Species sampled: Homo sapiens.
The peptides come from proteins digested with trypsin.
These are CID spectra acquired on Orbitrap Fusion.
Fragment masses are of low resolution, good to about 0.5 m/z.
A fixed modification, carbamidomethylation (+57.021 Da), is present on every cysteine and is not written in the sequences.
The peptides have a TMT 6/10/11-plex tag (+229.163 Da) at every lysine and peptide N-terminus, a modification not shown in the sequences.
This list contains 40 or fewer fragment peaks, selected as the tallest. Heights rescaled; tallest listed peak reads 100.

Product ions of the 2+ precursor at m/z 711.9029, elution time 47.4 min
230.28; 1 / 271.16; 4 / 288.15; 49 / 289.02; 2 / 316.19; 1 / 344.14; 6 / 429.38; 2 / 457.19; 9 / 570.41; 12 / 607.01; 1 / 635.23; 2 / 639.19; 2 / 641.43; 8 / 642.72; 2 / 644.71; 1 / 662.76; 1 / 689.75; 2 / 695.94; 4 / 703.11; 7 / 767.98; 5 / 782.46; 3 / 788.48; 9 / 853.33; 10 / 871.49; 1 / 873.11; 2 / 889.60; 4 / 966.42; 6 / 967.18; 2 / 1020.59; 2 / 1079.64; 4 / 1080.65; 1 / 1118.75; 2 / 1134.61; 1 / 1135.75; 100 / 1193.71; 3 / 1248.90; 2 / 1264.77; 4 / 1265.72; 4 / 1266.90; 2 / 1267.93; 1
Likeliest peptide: NLIAFTMDLR [99%]
Mods: only the fixed ones
Chemical formula: C61[13C]4H108N15[15N]O17S
Mass error: +0.6 ppm
Matched intensity: 84%
Cleavages seen: 9 of 9
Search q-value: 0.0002
Source protein: Mediator of RNA polymerase II transcription subunit 16 (MED16, Q9Y2X0)
Position in protein: 43-52
Protein's organism: Homo sapiens
Neutral mass: 1421.791 Da
Order not fixed by the main ion series: none
Labelled peaks: 288.15 is y2, 782.46 is y6, 853.33 is y7, 966.42 is y8, 1079.64 is y9, 344.14 is b1, 457.19 is b2, 570.41 is b3, 641.43 is b4, 788.48 is b5, 889.60 is b6, 1020.59 is b7, 1135.75 is b8, 1248.90 is b9, 271.16 is y2-NH3, 1118.75 is b8-NH3, 429.38 is a2, 703.11 is precursor-H2O^2+, 1080.65 is y9 M+1